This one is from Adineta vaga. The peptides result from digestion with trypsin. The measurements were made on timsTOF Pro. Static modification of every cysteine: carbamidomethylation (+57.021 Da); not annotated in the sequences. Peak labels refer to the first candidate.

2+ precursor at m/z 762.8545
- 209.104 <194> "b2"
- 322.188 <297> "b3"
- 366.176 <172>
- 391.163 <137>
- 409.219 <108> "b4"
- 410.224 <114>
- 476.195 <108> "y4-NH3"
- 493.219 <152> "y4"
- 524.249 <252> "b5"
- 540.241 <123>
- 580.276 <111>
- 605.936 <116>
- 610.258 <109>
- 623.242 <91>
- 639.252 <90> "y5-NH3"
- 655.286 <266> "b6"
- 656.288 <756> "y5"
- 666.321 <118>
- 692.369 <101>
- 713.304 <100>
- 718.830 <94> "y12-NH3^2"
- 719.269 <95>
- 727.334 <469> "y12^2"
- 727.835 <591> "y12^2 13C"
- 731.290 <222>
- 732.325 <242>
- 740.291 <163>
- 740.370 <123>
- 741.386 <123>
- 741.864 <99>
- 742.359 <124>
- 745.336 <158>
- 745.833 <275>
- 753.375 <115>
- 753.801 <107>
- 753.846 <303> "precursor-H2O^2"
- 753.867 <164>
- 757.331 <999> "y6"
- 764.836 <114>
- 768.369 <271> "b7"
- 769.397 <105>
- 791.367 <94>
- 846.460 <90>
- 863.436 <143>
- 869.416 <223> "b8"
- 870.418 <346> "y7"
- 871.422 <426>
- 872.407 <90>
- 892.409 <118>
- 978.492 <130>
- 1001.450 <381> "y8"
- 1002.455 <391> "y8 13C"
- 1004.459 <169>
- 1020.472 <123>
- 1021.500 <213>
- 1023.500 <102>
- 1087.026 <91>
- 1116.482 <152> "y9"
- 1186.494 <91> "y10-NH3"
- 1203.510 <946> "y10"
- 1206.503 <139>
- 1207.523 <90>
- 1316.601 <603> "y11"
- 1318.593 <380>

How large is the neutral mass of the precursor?
1523.694 Da, which is the difference m/z − 1.00728 multiplied by 2.

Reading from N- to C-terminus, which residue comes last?
Arginine [R].

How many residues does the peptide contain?
Number of residues: 13.

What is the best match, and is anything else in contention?
1. AHLSDMLTYGCTR (prob. 99%)